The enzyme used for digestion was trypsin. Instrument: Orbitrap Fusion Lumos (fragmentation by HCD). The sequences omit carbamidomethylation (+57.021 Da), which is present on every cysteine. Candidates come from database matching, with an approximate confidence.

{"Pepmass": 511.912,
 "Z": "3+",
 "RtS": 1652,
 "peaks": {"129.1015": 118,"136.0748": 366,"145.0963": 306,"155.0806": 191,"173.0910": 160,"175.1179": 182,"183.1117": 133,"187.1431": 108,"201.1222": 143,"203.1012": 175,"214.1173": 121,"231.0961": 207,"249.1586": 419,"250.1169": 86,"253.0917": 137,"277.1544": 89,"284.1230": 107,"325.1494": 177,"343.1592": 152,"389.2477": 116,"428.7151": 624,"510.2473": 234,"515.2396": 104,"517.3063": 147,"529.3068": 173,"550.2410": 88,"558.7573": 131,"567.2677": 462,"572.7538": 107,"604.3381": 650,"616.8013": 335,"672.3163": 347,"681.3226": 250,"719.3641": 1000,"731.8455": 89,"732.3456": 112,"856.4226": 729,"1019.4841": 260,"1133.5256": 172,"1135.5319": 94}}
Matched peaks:
175.12 y1 +R
389.25 y3 +TI
517.31 y5 +GA
604.34 y6 +S
719.36 y7 +D
856.42 y8 +H
428.72 y8(2+)
1019.48 y9 +Y
510.25 y9(2+)
1133.53 y10 +N
567.27 y10(2+)
616.80 y11(2+) +V
681.32 y12(2+) +E
731.85 y13(2+) +T
173.09 b2 +AT
515.24 b5 +EVN
558.76 y10-NH3(2+)
672.32 y12-H2O(2+)
155.08 b2-H2O
284.12 b3-H2O
145.10 a2
203.10 internal TE-CO
214.12 internal VN
231.10 internal TE
253.09 internal HD
325.15 internal EVN-H2O
343.16 internal EVN
136.07 immonium Y
732.35 y13(2+) isotope
Best match: ATEVNYHDSGATIR (prob. 99%)
PTMs: none
Molecular formula: C64H100N20O24
Calculated monoisotopic mass: 1532.7219 Da
Neutral mass: 1532.714 Da